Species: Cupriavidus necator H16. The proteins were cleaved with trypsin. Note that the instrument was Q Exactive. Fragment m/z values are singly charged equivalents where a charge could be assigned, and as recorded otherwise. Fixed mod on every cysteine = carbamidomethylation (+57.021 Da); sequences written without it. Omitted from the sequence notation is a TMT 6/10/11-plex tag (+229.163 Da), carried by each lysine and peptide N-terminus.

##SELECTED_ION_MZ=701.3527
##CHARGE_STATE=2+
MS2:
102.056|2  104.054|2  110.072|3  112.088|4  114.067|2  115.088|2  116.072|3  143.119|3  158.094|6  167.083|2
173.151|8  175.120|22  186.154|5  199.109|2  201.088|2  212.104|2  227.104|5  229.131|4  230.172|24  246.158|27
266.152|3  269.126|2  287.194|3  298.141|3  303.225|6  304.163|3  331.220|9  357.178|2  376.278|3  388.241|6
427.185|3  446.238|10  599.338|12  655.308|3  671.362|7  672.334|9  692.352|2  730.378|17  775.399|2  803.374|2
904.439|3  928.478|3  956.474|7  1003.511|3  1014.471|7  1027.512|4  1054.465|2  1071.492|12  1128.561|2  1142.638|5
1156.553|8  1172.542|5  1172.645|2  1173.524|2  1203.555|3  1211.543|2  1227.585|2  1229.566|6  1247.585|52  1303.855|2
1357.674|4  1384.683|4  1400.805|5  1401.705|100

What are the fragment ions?
y1 (175.120); y2 (246.158); y4 (446.238); y6 (672.334); y7 (803.374); y9 (1014.471); y10 (1071.492); b1 (331.220); b2 (388.241); b4 (599.338); b5 (730.378); b7 (956.474); b8 (1027.512); b9 (1156.553); b10 (1227.585); y1-NH3 (158.094); y2-NH3 (229.131); y6-NH3 (655.308); y10-NH3 (1054.465); a1 (303.225); a7 (928.478); a9 (1128.561); p-H2O++ (692.352); p (1401.705); int. GPN (269.126); int. PEA (298.141); int. PEAE (427.185); imm(E) (102.056); imm(M) (104.054); imm(R-NH3) (112.088); tag ion (230.172)

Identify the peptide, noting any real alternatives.
TGPNMPEAEAR
Confidence: firm, 99%

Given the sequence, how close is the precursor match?
Against the calculated m/z of 701.3533, the error is -0.9 ppm.